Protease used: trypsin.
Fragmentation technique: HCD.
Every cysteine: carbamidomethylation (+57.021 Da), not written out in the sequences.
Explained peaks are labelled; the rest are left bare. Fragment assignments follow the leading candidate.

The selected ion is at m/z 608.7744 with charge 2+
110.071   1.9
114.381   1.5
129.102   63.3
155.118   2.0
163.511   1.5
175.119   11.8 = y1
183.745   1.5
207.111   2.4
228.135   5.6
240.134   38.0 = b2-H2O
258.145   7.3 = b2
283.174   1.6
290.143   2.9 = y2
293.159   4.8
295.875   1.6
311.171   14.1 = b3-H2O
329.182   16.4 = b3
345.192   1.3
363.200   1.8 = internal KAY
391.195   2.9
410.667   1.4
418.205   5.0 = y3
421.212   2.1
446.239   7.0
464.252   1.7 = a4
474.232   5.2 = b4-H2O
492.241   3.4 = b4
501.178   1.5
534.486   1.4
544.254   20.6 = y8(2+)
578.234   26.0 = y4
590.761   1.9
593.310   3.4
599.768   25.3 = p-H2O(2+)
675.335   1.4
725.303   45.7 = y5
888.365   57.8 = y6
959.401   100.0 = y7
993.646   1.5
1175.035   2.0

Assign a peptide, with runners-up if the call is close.
1. EKAYFCQDR | 0.99

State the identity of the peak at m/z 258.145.
The signal at m/z 258.145 is annotated b2: the first 2 residues (EK), charge 1+.